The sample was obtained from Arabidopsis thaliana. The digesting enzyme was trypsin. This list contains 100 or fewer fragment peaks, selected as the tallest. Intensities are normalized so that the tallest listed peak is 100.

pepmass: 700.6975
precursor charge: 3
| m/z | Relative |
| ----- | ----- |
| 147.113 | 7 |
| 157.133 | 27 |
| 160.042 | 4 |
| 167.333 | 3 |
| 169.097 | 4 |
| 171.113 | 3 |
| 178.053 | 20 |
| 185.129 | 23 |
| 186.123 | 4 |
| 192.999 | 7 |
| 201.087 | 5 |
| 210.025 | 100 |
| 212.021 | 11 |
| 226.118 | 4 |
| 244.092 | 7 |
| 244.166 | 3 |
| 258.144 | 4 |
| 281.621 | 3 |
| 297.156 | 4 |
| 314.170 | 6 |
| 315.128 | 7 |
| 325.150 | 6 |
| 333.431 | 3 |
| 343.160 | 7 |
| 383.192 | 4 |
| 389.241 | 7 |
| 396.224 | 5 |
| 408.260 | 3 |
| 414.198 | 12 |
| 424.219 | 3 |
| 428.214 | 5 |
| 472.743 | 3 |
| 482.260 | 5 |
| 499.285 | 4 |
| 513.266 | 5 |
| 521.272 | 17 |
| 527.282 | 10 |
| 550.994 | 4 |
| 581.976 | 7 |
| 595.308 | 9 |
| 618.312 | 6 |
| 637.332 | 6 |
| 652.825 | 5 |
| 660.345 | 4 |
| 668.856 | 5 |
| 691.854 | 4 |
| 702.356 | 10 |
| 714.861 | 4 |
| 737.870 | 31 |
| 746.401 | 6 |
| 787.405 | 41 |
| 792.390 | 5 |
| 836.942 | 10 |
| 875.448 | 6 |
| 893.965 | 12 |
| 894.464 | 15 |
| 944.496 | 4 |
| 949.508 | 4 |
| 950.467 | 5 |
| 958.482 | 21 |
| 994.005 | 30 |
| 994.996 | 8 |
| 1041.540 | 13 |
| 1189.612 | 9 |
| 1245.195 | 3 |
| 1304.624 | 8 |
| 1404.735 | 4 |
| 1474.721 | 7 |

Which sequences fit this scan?
- IAENVVAVDGEKEKGGDLEK - firm

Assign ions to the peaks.
mz,ion
147.113,y(1)
389.241,y(3)
618.312,y(6)
746.401,y(7)
875.448,y(8)
1189.612,y(11)
595.308,y(11)^2
1304.624,y(12)
652.825,y(12)^2
702.356,y(13)^2
1474.721,y(14)
737.870,y(14)^2
787.405,y(15)^2
836.942,y(16)^2
893.965,y(17)^2
958.482,y(18)^2
994.005,y(19)^2
185.129,b(2)
314.170,b(3)
428.214,b(4)
527.282,b(5)
258.144,y(2)-H2O
894.464,b(9)-NH3
157.133,a(2)
499.285,a(5)
171.113,int(VA)
186.123,int(KG)
201.087,int(AE)
244.092,int(EN)
315.128,int(AEN)
325.150,int(ENV-H2O)
343.160,int(ENV)
414.198,int(AENV)

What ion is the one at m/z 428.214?
Peak m/z 428.214 -> b(4): the first 4 residues (IAEN), charge 1+.

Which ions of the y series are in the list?
y1, y3, y6, y7, y8, y11, y12, y13, y14, y15, y16, y17, y18 and y19.